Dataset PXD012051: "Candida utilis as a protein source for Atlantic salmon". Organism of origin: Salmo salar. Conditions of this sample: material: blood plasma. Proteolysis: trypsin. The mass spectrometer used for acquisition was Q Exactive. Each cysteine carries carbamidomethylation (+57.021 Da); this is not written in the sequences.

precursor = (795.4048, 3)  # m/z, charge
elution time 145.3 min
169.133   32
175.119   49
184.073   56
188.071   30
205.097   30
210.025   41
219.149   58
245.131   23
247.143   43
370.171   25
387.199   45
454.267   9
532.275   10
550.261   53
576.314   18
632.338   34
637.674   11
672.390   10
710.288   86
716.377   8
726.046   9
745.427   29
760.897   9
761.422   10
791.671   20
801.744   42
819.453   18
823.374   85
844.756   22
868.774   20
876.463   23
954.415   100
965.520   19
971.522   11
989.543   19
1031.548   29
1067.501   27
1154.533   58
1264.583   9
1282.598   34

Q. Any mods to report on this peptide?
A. No, none to report.

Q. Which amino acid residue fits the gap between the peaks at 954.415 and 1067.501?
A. The difference is 113.086, which corresponds to leucine or isoleucine (L/I), residue mass 113.084.

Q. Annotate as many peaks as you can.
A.
175.119: y1
387.199: y3
550.261: y4
710.288: y5
823.374: y6
954.415: y7
1067.501: y8
1154.533: y9
1282.598: y10
247.143: b2
532.275: b5
370.171: y3-NH3
1264.583: y10-H2O
971.522: b10-H2O
219.149: a2
245.131: internal LM

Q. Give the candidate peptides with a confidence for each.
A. {"VFLDGVSVATLQSLMLCYPDR": 0.99}